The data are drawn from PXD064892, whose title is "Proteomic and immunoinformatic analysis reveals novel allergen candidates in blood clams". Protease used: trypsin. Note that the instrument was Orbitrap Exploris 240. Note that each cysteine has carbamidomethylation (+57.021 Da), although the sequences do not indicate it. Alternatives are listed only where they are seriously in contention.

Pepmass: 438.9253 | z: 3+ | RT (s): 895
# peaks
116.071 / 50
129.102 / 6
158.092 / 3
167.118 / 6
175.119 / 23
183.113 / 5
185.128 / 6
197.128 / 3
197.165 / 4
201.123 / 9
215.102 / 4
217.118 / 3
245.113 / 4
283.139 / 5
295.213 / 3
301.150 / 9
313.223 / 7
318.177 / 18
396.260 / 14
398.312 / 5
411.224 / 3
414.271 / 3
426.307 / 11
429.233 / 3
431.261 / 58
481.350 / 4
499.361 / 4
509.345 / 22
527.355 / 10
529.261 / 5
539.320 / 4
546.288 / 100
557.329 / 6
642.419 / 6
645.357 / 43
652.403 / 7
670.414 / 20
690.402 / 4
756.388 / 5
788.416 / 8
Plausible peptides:
1. KLAITE[Methyl]VDLE[Methyl]R: probable
PTMs: methylation on E6 and methylation on E10
Error: -1.1 ppm
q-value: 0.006
Order taken from the database: K1-A3
Matched peaks:
  158.092 y1-NH3
  175.119 y1
  185.128 internal LA
  215.102 internal VD
  217.118 internal TE[Methyl]-CO
  245.113 internal TE[Methyl]
  295.213 b3-H2O
  301.150 y2-NH3
  313.223 b3
  318.177 y2
  398.312 a4
  426.307 b4
  429.233 internal AITE[Methyl]
  431.261 y3
  499.361 a5
  509.345 b5-H2O
  527.355 b5
  529.261 y4-NH3
  546.288 y4
  642.419 a6
  645.357 y5
  652.403 b6-H2O
  670.414 b6
  788.416 y6